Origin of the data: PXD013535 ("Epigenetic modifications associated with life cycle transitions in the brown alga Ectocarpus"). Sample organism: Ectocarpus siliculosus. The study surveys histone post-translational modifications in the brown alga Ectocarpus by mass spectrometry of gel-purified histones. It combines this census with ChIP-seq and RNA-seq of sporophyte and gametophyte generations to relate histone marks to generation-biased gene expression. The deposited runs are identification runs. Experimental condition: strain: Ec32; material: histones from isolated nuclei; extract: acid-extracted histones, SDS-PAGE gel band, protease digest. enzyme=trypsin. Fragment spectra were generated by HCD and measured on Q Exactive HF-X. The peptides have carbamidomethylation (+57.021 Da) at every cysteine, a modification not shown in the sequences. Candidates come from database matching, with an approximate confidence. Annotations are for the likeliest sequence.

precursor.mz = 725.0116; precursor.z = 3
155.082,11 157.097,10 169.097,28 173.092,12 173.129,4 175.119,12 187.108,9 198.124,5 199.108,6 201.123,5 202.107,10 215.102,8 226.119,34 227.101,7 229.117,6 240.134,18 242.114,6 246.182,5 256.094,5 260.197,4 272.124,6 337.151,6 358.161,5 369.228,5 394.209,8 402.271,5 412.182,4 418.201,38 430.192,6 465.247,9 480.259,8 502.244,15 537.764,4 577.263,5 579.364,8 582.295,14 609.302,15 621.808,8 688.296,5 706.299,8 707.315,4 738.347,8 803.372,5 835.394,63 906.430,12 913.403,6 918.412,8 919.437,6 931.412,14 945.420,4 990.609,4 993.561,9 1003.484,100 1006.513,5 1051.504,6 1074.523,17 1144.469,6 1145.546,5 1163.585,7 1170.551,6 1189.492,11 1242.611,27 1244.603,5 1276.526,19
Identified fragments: 157.097 is b2; 169.097 is PA internal; 175.119 is y1; 187.108 is VD-CO internal; 198.124 is PQ-CO internal; 199.108 is EP-CO internal; 215.102 is VD internal; 226.119 is PQ internal; 227.101 is EP internal; 240.134 is PAA internal; 272.124 is b3; 394.209 is PQPA internal; 412.182 is b5-H2O; 418.201 is y7++; 430.192 is b5; 465.247 is PQPAA internal; 480.259 is y4; 502.244 is y9++; 537.764 is y10++; 577.263 is b6; 609.302 is y5; 621.808 is y12++; 688.296 is b7-H2O; 706.299 is b7; 738.347 is y6; 835.394 is y7; 906.430 is y8; 913.403 is b9-H2O; 931.412 is b9; 1003.484 is y9; 1074.523 is y10; 1145.546 is y11; 1170.551 is b12; 1242.611 is y12
Call: GVDSAFEPQPAAPAPEEAFSR
Probability correct: 99%
Mods: none
Formula: C96H141N25O33
Share of listed intensity explained: 72%
Backbone bonds with an ion: 15 of 20
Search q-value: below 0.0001
From protein: Ferredoxin--nitrite reductase, chloroplastic (Esi_0003_0129, D7FVZ4)
Neutral mass: 2172.013 Da